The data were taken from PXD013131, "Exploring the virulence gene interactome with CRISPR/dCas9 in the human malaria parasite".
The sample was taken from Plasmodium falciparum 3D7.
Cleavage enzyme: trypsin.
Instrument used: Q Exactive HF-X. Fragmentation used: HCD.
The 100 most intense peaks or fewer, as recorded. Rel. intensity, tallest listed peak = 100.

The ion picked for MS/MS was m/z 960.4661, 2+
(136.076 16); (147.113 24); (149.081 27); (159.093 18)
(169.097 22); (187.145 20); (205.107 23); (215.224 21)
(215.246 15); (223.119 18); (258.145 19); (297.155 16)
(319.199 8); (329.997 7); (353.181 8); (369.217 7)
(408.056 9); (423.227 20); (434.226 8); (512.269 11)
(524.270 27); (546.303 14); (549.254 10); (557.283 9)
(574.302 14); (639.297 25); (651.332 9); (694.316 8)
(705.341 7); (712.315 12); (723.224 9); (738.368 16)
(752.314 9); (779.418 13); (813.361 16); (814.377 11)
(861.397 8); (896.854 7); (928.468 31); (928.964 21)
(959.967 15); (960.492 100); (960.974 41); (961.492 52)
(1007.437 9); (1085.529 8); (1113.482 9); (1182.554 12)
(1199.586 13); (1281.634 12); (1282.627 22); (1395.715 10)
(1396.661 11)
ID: KSMNIM(+15.99)NSFLVDTFEK, probability 90%
Modifications: oxidation on M6
Elemental formula: C84H134N20O27S2
Calculated monoisotopic mass: 1918.9169 Da
Share of listed intensity explained: 33%
Cleavages seen: 7 of 15
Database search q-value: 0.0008
Measured neutral mass: 1918.918 Da
Ions assigned: y1 147.11; y2-18 258.15; y3 423.23; y4 524.27; b5-17 557.28; b5 574.30; y5 639.30; y6 738.37; b14-17(2+) 814.38; precursor-64(2+) 928.47; precursor-64(2+) iso1 928.96; b10 1182.55; y10 1199.59; b11 1281.63; y11-64 1282.63; y12-64 1395.72; b12 1396.66